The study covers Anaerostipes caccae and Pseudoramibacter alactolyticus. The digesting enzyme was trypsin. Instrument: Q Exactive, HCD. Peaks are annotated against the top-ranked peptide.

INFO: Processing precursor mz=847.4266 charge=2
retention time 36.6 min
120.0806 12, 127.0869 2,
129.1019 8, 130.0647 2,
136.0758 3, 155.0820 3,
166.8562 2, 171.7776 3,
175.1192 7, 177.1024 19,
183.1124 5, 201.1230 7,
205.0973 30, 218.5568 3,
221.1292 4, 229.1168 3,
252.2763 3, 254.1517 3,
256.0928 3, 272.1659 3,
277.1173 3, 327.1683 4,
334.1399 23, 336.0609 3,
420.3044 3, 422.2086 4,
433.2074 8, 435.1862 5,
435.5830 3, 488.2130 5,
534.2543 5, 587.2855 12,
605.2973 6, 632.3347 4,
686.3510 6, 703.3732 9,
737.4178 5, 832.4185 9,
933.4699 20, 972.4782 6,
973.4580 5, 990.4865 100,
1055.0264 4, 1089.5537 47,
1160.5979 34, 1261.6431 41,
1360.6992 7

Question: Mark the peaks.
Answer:
- 175.1192: y_1 +R
- 632.3347: y_5
- 703.3732: y_6 +A
- 832.4185: y_7 +E
- 933.4699: y_8 +T
- 990.4865: y_9 +G
- 1089.5537: y_10 +V
- 1160.5979: y_11 +A
- 1261.6431: y_12 +T
- 1360.6992: y_13 +V
- 205.0973: b_2 +GF
- 334.1399: b_3 +E
- 433.2074: b_4 +V
- 534.2543: b_5 +T
- 605.2973: b_6 +A
- 972.4782: y_9-H2O
- 587.2855: b_6-H2O
- 686.3510: b_7-H2O
- 973.4580: b_10-H2O
- 177.1024: a_2
- 183.1124: internal-VT-H2O
- 201.1230: internal-VT
- 229.1168: internal-EV
- 277.1173: internal-FE
- 120.0806: F immonium

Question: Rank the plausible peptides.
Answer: GFEVTAVGTEANETLR
Chance of being right: 99%

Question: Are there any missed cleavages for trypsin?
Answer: Count: 0.

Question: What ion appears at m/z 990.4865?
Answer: Ion y_9 is the peak at m/z 990.4865: the last 9 residues (GTEANETLR), charge 1+.

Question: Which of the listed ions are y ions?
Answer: y1, y5, y6, y7, y8, y9, y10, y11, y12 and y13.

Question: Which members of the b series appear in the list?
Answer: b2, b3, b4, b5 and b6.